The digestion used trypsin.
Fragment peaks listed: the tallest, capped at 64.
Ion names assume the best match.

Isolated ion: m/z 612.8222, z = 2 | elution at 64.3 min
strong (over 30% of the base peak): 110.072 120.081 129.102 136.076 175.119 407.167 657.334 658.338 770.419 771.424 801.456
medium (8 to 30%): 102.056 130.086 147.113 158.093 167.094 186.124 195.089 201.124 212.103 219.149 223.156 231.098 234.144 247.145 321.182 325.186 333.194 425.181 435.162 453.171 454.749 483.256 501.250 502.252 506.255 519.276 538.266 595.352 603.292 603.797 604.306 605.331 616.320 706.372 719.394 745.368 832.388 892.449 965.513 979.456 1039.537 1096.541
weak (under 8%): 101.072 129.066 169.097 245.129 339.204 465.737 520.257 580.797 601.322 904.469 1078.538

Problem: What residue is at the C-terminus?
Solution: Residue: lysine (K).

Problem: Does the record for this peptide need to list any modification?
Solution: None to report.

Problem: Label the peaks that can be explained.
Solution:
147.113 y1 +K
234.144 y2 +S
321.182 y3 +S
506.255 y5 +GQ
605.331 y6 +V
706.372 y7 +T
892.449 y8 +W
1039.537 y9 +F
520.257 y9^2
1096.541 y10 +G
186.124 b2 +KG
333.194 b3 +F
519.276 b4 +W
719.394 b6 +TV
904.469 b8 +GQ
1078.538 b10 +SS
129.102 y1-H2O
130.086 y1-NH3
169.097 b2-NH3
502.252 b4-NH3
603.292 b5-NH3
604.306 p-NH3^2
101.072 imm. Q
120.081 imm. F

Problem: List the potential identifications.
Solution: KGFWTVGQSSK
Certainty: 99%

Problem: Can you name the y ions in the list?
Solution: y1, y2, y3, y5, y6, y7, y8, y9 and y10.